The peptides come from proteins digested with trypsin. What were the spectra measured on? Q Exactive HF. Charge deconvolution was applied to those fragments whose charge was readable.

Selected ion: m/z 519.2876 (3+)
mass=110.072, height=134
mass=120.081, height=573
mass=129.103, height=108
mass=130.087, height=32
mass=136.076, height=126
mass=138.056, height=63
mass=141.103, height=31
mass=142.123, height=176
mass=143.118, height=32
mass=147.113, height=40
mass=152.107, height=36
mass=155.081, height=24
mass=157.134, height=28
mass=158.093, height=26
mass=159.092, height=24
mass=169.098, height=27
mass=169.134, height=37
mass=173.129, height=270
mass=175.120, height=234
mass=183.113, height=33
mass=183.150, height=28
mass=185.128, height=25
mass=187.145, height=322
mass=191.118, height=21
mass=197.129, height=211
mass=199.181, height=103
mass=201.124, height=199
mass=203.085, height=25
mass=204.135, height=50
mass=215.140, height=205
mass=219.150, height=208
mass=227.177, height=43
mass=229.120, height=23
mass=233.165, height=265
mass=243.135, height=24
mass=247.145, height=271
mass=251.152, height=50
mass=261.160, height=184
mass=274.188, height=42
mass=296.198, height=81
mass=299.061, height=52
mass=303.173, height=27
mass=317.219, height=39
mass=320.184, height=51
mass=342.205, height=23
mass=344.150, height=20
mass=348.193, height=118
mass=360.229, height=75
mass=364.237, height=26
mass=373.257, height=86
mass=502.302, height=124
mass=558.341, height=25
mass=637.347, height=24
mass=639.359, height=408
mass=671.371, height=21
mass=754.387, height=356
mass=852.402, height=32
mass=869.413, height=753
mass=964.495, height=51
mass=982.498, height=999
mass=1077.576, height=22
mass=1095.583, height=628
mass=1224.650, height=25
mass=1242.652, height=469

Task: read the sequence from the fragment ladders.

In neutral form, the 3+ precursor at m/z 519.2876 has a mass of 1554.841 Da.

y-ion series, C-terminus onward, starting at 19.018 (water plus a proton):
y1 175.120: +156.102 = R
y2 274.188: +99.068 = V
y3 373.257: +99.069 = V
y4 502.302: +129.045 = E
y5 639.359: +137.057 = H
y6 754.387: +115.028 = D
y7 869.413: +115.026 = D
y8 982.498: +113.085 = L/I
y9 1095.583: +113.085 = L/I
y10 1242.652: +147.069 = F
Subtracting the last y ion from MH+: 313.20 = residues left unassigned

Result: [313.20 Da]FLLDDHEVVR, incomplete where a mass is shown. I and L are not distinguished.

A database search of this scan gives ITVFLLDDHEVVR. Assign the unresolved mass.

313.20: ITV, 313.200 by calculation
The whole peptide comes to 1554.841 Da, against 1554.841 measured.

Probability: 99%
Peak labels: 175.120 -> y(1); 274.188 -> y(2); 373.257 -> y(3); 502.302 -> y(4); 639.359 -> y(5); 320.184 -> y(5)^2+; 754.387 -> y(6); 869.413 -> y(7); 982.498 -> y(8); 1095.583 -> y(9); 1242.652 -> y(10); 215.140 -> b(2); 158.093 -> y(1)-NH3; 964.495 -> y(8)-H2O; 1077.576 -> y(9)-H2O; 1224.650 -> y(10)-H2O; 197.129 -> b(2)-H2O; 296.198 -> b(3)-H2O; 187.145 -> a(2); 173.129 -> int TV-CO; 183.113 -> int TV-H2O; 199.181 -> int LL-CO; 201.124 -> int TV; 219.150 -> int VF-CO; 227.177 -> int LL; 229.120 -> int LD; 233.165 -> int FL-CO; 247.145 -> int VF; 261.160 -> int FL; 342.205 -> int LLD; 348.193 -> int TVF; 360.229 -> int VFL; 110.072 -> H immonium; 120.081 -> F immonium